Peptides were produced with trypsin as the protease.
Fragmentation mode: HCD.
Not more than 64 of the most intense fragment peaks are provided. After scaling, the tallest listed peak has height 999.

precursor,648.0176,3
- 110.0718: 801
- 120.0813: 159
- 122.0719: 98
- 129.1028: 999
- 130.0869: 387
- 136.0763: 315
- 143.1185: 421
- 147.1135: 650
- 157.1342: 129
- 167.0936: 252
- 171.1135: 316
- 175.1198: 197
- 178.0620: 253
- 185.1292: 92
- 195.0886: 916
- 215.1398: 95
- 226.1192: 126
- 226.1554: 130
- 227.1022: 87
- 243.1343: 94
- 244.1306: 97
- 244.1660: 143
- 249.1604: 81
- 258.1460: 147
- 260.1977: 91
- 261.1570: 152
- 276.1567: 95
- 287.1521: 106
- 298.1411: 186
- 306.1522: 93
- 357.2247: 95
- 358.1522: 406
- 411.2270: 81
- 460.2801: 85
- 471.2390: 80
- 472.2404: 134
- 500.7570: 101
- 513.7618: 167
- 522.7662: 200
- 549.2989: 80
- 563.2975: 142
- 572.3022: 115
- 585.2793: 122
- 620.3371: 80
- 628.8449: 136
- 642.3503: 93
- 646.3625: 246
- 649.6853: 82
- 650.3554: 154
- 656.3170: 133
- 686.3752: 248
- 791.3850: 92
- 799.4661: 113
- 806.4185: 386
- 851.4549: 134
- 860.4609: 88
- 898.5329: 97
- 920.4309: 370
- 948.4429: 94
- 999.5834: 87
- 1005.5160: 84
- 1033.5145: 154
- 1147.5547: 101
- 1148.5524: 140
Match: RTVAYTNHTVLPEALEK (confidence 0.99)
Modifications: none | Formula: C86H140N24O27 | Matched intensity: 46% | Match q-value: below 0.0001 | Neutral mass: 1941.031 Da
Marked peaks: 129.10 = y1-H2O; 110.07 = immonium H; 147.11 = y1; 130.09 = y1-NH3; 806.42 = b7; 136.08 = immonium Y; 686.38 = y6; 522.77 = b9^2; 298.14 = internal-PEA; 513.76 = b9-H2O^2; 258.15 = y2-H2O; 563.30 = b10-H2O^2; 628.84 = b11^2; 472.24 = b8^2; 572.30 = b10^2; 799.47 = y7; 898.53 = y8; 357.22 = b3; 276.16 = y2; 642.35 = precursor-NH3^3; 999.58 = y9; 460.28 = y4; 411.23 = internal-LPEA; 620.34 = b11-NH3^2